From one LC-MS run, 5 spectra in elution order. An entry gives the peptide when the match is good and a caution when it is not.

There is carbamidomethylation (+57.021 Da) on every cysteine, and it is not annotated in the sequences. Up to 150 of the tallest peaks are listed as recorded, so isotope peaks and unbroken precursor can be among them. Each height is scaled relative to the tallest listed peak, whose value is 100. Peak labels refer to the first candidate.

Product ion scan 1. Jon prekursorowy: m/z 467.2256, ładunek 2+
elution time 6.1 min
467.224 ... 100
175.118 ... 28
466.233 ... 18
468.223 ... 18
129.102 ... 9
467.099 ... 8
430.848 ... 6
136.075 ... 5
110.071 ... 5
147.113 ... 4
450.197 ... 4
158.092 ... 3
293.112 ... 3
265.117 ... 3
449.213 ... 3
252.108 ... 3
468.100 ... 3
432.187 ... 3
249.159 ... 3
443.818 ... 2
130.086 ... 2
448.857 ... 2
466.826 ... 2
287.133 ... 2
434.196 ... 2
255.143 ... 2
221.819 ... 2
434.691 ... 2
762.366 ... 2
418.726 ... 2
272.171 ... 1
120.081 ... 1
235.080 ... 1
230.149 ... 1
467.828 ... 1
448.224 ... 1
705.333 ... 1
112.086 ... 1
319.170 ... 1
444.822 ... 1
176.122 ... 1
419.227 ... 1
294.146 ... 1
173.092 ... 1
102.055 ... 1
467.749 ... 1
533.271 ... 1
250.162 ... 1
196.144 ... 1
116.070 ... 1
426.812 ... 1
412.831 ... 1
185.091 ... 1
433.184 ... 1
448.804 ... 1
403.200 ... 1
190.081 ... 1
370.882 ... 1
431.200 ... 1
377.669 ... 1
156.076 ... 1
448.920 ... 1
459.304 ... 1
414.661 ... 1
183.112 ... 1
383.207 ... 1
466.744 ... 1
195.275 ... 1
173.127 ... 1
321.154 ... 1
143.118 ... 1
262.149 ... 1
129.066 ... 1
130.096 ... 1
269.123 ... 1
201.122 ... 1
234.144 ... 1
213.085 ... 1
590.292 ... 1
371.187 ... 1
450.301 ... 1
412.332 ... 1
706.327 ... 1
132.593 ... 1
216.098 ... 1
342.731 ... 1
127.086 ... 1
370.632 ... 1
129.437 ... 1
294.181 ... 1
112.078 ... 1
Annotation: -
Potential peptides: no confident match

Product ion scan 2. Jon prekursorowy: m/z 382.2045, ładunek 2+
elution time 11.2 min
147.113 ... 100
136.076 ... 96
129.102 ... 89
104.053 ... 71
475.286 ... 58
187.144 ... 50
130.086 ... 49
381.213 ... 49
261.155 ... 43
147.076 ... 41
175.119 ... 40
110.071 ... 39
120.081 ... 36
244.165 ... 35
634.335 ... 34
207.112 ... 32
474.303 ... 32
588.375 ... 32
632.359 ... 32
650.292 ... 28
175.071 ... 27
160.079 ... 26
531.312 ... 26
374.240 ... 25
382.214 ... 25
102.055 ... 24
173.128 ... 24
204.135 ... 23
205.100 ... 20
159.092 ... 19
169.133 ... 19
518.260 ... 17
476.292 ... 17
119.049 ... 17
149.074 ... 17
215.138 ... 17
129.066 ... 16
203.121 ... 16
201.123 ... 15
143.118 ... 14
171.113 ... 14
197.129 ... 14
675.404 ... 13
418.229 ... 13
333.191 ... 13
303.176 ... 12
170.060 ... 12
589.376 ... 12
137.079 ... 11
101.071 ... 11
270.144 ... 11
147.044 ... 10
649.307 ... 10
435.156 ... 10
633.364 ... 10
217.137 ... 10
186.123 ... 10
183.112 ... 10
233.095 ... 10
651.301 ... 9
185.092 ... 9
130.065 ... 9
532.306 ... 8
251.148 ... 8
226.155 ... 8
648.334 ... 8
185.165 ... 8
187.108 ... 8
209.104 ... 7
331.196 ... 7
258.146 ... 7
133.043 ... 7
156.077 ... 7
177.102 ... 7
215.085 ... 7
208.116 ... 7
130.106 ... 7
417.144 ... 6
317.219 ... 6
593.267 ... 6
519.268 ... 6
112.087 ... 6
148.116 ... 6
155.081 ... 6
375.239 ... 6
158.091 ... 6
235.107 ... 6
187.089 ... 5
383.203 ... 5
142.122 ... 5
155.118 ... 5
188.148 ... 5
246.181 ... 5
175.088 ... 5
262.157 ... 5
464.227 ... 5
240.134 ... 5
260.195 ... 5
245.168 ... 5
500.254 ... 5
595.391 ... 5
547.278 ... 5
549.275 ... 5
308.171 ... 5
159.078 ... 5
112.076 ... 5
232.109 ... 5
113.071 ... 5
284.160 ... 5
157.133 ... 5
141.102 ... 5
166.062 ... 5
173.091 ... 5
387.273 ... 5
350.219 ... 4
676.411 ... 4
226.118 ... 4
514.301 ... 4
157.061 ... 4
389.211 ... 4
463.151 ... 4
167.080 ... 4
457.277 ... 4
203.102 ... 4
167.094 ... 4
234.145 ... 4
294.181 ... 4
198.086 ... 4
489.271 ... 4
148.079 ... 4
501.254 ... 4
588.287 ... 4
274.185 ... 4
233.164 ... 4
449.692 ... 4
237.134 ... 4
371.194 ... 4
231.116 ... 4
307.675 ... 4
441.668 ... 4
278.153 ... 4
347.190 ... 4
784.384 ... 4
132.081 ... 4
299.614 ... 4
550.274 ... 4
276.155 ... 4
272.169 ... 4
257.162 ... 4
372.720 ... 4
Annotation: 147.113 is y1; 244.165 is y2; 331.196 is y3; 418.229 is y4; 531.312 is y5; 632.359 is y6; 233.095 is b2; 129.102 is y1-H2O; 130.086 is y1-NH3; 226.155 is y2-H2O; 307.675 is y6-H2O 2+; 308.171 is y6-NH3 2+; 215.085 is b2-H2O; 205.100 is a2; 104.053 is imm M; 130.106 is y1-H2O isotope; 148.116 is y1 isotope; 245.168 is y2 isotope; 633.364 is y6 isotope
Potential peptides: {"MTLSSPK": "highly likely, 95%"}
Mods: none | Theoretical neutral mass: 762.3946 Da | Explained intensity: 24%

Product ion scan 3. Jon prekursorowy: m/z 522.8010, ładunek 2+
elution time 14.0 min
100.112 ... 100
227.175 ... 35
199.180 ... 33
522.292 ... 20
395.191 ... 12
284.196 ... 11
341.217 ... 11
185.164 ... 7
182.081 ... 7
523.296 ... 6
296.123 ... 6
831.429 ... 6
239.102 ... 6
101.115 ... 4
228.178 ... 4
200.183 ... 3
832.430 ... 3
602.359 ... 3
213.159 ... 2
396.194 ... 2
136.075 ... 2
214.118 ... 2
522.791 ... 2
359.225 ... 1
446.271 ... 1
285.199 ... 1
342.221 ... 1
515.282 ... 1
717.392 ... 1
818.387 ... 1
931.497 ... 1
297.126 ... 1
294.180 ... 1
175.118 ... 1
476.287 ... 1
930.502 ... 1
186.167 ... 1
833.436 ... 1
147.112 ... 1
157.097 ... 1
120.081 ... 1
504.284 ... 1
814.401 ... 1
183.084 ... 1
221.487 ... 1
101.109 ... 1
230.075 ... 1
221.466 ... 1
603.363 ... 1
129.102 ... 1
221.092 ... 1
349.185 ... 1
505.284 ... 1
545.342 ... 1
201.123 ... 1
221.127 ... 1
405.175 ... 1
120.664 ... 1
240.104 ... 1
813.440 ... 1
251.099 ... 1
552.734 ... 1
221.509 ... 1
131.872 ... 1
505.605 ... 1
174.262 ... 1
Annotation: -
Potential peptides: no confident match

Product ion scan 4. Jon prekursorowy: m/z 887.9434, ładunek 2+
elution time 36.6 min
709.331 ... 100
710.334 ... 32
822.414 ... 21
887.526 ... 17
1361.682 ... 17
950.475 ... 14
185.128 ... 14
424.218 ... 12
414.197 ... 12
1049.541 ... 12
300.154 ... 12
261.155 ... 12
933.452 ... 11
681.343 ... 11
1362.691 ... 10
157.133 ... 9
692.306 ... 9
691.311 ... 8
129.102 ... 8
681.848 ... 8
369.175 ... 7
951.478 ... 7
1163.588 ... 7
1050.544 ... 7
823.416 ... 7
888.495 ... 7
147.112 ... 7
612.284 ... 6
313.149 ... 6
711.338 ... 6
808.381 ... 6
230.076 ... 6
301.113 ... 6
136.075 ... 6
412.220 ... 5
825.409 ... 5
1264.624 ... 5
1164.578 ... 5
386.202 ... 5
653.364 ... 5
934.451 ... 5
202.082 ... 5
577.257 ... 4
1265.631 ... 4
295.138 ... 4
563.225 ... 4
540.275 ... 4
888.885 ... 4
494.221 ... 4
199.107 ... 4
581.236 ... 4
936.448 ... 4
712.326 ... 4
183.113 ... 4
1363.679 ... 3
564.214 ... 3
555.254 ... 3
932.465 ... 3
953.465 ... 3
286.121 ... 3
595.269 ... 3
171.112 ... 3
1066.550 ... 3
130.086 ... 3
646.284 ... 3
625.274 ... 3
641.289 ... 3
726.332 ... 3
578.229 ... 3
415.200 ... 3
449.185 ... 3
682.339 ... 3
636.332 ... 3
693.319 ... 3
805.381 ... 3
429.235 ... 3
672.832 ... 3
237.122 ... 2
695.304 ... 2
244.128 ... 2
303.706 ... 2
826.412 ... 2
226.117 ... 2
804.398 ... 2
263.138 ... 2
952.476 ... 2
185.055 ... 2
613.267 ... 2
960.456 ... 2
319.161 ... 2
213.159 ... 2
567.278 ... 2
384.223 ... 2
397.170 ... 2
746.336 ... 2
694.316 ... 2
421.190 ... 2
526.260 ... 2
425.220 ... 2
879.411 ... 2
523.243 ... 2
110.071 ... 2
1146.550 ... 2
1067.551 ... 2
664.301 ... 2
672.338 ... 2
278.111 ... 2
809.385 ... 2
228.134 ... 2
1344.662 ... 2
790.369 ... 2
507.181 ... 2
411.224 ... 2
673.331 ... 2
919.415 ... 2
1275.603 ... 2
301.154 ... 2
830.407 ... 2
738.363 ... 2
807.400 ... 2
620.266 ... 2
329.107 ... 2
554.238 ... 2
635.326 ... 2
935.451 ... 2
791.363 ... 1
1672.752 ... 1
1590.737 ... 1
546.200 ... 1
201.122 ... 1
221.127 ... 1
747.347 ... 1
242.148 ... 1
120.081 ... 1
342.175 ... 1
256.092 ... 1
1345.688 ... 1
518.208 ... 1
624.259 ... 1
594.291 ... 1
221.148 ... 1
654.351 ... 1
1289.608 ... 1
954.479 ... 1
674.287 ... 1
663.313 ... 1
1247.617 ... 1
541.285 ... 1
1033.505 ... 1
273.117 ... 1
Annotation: -
Potential peptides: unknown

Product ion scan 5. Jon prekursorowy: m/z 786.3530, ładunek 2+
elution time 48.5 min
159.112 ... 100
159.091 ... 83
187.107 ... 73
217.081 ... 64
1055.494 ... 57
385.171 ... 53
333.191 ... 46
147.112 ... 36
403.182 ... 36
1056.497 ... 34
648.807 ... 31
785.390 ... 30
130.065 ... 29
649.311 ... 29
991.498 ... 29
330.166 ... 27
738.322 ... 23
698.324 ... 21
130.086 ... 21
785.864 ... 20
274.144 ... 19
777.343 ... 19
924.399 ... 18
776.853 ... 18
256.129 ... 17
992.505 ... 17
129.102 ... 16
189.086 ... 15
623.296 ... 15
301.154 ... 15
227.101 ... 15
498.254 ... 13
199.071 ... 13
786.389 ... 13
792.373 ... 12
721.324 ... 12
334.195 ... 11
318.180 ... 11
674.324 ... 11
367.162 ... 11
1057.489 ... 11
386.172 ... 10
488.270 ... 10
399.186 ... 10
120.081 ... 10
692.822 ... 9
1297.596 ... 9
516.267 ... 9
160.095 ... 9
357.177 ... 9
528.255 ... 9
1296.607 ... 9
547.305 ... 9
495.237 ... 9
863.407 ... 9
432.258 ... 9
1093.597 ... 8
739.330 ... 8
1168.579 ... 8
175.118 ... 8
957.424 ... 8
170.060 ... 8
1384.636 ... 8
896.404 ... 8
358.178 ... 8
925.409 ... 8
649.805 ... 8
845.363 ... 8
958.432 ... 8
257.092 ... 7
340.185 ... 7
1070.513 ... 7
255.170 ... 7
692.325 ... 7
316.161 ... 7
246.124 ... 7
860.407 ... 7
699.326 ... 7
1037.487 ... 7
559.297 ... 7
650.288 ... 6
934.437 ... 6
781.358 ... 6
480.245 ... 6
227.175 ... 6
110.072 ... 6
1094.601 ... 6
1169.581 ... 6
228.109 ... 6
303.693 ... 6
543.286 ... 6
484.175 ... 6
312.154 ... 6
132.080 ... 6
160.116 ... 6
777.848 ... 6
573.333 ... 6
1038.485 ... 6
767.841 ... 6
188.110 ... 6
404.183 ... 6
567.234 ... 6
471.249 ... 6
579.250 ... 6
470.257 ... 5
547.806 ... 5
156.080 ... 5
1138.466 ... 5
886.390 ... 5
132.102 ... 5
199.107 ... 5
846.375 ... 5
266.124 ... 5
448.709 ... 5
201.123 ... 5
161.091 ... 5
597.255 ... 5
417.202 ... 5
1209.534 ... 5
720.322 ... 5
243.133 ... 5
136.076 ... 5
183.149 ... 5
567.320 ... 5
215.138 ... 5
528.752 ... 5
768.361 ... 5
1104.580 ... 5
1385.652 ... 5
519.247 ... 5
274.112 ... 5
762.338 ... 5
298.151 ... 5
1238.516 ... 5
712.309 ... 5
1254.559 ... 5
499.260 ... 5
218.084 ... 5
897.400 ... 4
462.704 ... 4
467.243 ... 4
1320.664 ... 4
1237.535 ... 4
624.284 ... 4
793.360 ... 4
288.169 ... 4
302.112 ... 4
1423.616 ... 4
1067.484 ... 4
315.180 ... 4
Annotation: -
Potential peptides: unidentified

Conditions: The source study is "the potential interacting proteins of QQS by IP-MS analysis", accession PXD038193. Sampled organism(s): Arabidopsis thaliana. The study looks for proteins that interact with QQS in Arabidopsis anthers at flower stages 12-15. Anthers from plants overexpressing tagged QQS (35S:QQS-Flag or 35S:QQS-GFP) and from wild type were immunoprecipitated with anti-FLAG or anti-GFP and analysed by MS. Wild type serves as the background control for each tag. Experimental condition: material: anthers; time: flower stage 12-15; genotype: QQS overexpression (35S:QQS-Flag); extract: anti-FLAG immunoprecipitation. Digestion of the proteins employed trypsin. Fragmentation was carried out by HCD, with LTQ as the instrument.